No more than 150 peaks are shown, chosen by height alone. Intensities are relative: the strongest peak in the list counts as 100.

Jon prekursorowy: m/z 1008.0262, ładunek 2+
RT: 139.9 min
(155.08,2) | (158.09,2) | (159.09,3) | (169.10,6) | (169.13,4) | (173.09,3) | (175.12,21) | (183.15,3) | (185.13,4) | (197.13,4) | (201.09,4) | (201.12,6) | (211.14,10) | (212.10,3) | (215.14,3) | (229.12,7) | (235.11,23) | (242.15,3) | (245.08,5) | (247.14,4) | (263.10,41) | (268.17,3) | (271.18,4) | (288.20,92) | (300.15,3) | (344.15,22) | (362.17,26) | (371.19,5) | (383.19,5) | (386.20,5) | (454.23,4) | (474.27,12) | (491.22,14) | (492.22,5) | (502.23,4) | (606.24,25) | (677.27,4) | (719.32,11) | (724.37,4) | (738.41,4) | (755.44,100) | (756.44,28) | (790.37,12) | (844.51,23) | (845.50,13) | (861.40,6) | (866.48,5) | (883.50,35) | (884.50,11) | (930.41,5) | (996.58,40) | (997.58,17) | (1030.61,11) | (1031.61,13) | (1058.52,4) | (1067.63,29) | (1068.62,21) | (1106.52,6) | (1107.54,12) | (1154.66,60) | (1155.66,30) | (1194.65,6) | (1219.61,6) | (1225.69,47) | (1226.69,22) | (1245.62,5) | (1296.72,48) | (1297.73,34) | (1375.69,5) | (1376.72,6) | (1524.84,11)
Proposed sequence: DFVEDIAASALQPAIADLR (confidence 99%)
Calculated monoisotopic mass: 2014.0371 Da; Intensity explained: 82%; Backbone bonds with an ion: 14 of 18; Protein match: OsmC-like family protein (SPO2301, Q5LR31); Species: Ruegeria pomeroyi; Precursor neutral mass: 2014.038 Da; Residues the ladder does not order: D1-F2, P13-I15, A16-D17
Annotated peaks: y(1) (175.12) | y(2) (288.20) | y(4) (474.27) | y(7) (755.44) | y(8) (883.50) | y(9) (996.58) | y(10) (1067.63) | y(11) (1154.66) | y(12) (1225.69) | y(13) (1296.72) | y(15) (1524.84) | b(2) (263.10) | b(3) (362.17) | b(4) (491.22) | b(5) (606.24) | b(6) (719.32) | b(7) (790.37) | b(8) (861.40) | y(1)-NH3 (158.09) | y(2)-NH3 (271.18) | y(3)-NH3 (386.20) | y(7)-NH3 (738.41) | y(8)-NH3 (866.48) | b(9)-H2O (930.41) | a(2) (235.11) | int PA (169.10) | int IA (185.13) | int VE-CO (201.12) | int VE (229.12) | int LQ (242.15) | int ED (245.08) | int FV (247.14) | int DIA (300.15) | int VED (344.15) | int DIAA (371.19) | b(4) 13C (492.22) | y(7) 13C (756.44) | y(8) 13C (884.50) | y(9) 13C (997.58) | y(11) 13C (1155.66) | y(12) 13C (1226.69) | y(13) 13C (1297.73)

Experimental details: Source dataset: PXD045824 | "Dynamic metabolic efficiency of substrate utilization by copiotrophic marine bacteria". Species in the dataset: Alteromonas macleodii and Ruegeria pomeroyi DSS-3. Sample details: strain: DSS-3; material: cells; medium: acetate. Digestion of the proteins employed trypsin. Acquisition instrument: Orbitrap Fusion.